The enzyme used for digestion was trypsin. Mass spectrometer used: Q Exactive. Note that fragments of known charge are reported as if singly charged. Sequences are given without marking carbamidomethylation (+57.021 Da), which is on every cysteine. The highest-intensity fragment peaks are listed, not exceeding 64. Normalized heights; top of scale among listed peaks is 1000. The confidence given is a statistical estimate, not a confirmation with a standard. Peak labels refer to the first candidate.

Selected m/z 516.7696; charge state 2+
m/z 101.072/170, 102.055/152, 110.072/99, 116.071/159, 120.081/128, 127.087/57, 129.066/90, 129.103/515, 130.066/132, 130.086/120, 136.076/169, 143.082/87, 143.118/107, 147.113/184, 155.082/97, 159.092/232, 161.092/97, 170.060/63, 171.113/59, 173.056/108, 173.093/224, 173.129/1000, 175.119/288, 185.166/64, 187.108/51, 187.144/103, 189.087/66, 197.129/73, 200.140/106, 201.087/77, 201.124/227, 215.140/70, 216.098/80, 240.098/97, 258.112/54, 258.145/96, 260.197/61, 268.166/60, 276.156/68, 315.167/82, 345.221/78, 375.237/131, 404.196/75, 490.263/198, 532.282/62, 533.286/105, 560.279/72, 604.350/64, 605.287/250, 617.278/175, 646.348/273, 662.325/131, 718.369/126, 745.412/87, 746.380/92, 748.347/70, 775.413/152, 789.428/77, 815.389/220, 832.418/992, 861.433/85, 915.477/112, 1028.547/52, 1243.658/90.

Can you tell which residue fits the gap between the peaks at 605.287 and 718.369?
Observed 113.082, residue mass 113.084, matched to leucine or isoleucine (L/I).

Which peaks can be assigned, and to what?
175.12 is y(1)+ | 375.24 is y(3)+ | 490.26 is y(4)+ | 605.29 is y(5)+ | 718.37 is y(6)+ | 832.42 is y(7)+ | 201.12 is b(2)+ | 315.17 is b(3)+ | 815.39 is y(7)-NH3+ | 173.13 is a(2)+

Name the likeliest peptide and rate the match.
TVNIDDLSR
Certainty: 99%

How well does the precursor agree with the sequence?
Calc. m/z 516.7696, error -0.1 ppm.

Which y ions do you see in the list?
y1, y3, y4, y5, y6 and y7.